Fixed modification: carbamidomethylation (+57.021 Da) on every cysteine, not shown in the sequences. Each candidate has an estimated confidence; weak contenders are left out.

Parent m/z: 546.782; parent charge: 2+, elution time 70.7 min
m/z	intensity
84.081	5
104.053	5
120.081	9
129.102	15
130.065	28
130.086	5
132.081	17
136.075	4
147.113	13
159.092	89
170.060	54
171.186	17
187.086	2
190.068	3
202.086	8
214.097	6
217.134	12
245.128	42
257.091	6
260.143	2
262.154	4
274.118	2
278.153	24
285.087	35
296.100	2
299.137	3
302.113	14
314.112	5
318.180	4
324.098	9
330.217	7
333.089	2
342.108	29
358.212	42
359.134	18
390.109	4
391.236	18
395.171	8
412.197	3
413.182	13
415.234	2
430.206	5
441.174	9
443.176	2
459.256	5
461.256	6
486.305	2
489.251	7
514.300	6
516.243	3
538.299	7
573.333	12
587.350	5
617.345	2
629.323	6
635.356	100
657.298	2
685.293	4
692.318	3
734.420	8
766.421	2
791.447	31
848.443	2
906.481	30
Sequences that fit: {"WDGVPFIMK": "99%"}
Share of listed intensity explained: 59% | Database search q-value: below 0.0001 | Source protein: Glucose-6-phosphate 1-dehydrogenase (SMACR_04606, A0A8S8ZYY3) | Residues: 332-340
Fragment matches: 84.08: imm(K-NH3), 104.05: imm(M), 120.08: imm(F), 129.10: y1-H2O+, 130.09: y1-NH3+, 147.11: y1+, 159.09: imm(W), 217.13: int PF-CO, 245.13: int PF, 260.14: y2-H2O+, 274.12: a2+, 278.15: y2+, 302.11: b2+, 318.18: y5++, 358.21: int PFI, 359.13: b3+, 391.24: y3+, 489.25: int PFIM, 538.30: y4+, 635.36: y5+, 734.42: y6+, 791.45: y7+, 906.48: y8+

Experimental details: Taxon: Sordaria macrospora. Recorded for this sample: strain: R19027 (wild type); genotype: wild type; genome: PRJNA391581; material: mycelium; time: 7 days; medium: BMM liquid medium; method: trypsin digestion, pH 8. Proteolysis: trypsin.